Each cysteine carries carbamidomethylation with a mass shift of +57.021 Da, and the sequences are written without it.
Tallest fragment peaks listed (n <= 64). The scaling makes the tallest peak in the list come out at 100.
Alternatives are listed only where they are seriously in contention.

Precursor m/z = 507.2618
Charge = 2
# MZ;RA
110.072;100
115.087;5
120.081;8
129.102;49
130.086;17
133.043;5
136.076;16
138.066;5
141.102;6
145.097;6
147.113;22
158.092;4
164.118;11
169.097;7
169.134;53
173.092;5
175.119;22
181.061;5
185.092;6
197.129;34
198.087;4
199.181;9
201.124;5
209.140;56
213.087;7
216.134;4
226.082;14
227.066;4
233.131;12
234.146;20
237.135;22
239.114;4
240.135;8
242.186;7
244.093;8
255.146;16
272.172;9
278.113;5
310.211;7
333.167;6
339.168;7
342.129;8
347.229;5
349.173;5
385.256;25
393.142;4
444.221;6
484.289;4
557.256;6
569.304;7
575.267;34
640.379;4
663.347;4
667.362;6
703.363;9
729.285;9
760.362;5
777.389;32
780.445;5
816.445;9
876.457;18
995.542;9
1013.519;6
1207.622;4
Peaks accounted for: 175.119 -> y1 +R | 272.172 -> y2 +P | 385.256 -> y3 +L | 663.347 -> y5 +YD | 777.389 -> y6 +N | 876.457 -> y7 +V | 237.135 -> b2 +HV | 158.092 -> y1-NH3 | 255.146 -> y2-NH3 | 760.362 -> y6-NH3 | 333.167 -> b3-H2O | 209.140 -> a2 | 1013.519 -> parent | 393.142 -> NYD internal | 110.072 -> imm(H) | 136.076 -> imm(Y)
ID: HVNYDLPR, 0.99
Mods: none | Theoretical neutral mass: 1012.5090 Da | Mass error: +0.0 ppm | Explained intensity: 41% | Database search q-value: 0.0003 | Stretches of unproven order: Y4-D5

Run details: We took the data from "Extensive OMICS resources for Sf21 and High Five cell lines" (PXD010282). Organisms in this study: Spodoptera frugiperda and Trichoplusia ni. Recorded for this sample: strain: Sf21; material: cells; extract: tryptic peptides, high pH reversed-phase prefractionated; method: MaxQuant Andromeda peak list, HCD FTMS. Enzymatic digestion was performed using trypsin. Charge deconvolution was applied to those fragments whose charge was readable.